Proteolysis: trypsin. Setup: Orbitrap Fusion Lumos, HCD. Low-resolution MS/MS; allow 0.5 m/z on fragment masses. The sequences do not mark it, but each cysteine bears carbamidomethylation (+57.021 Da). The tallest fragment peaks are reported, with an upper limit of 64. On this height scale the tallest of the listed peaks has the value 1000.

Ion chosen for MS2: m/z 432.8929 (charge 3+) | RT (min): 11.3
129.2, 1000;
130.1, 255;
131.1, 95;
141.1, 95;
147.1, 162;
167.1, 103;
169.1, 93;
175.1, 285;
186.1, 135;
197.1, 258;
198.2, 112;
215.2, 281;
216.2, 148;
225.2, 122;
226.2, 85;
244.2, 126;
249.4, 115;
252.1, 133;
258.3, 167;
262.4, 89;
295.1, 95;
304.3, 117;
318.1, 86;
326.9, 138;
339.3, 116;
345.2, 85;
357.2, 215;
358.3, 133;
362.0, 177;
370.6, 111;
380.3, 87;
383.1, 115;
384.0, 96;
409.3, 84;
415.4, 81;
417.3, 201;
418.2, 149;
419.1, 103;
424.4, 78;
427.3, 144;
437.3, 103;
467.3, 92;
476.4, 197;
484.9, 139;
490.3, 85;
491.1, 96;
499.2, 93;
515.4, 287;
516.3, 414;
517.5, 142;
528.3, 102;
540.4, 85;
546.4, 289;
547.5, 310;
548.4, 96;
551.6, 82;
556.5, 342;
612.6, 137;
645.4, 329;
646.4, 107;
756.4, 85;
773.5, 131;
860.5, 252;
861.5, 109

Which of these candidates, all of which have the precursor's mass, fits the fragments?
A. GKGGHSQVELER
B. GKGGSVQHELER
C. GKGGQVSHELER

Answer: A

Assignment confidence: 99%
Explained peaks: y1 +R 175.1, y2 +E 304.3, y3 +L 417.3, y4 +E 546.4, y5 +V 645.4, y6 +Q 773.5, y7 +S 860.5, y8²⁺ +H 499.2, y10²⁺ +GG 556.5, b2 +GK 186.1, b5 +GGH 437.3, b7²⁺ +SQ 326.9, y10-H2O²⁺ 547.5, b2-NH3 169.1, b3-H2O 225.2, a3 215.2, a5 409.3, y5 13C 646.4, y7 13C 861.5